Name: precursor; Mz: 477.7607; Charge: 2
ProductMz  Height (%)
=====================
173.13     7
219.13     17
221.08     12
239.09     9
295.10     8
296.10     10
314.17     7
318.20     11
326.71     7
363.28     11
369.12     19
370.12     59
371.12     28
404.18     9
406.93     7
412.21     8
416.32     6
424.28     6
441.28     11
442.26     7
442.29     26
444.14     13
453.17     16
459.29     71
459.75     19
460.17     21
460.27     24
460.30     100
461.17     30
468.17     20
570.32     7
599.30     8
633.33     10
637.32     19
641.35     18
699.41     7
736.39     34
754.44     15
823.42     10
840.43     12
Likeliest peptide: LEAPPEVSL
Confidence: 99%
Calculated monoisotopic mass: 953.5070 Da
Mass error: -0.1 ppm
Cleavages seen: 4 of 8
Protein match: MAP7 domain-containing protein 3 (MAP7D3, Q8IWC1)
Location: 390-398
Protein's organism: Homo sapiens
Neutral mass: 953.507 Da
Order not shown by the fragments: L1-A3, P4-E6
Labelled peaks:
736.39 b7
637.32 b6
641.35 y6
219.13 y2
318.20 y3
823.42 b8
314.17 b3

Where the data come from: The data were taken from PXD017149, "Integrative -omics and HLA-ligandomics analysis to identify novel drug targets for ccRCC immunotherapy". This sample is of Homo sapiens origin. Conditions of this sample: material: tumor tissue; clinical group: clear cell renal cell carcinoma; extract: HLA class I peptides (W6/32 immunoprecipitation). No protease step here; the peptides were measured undigested. Run on LTQ Orbitrap, fragmented with CID.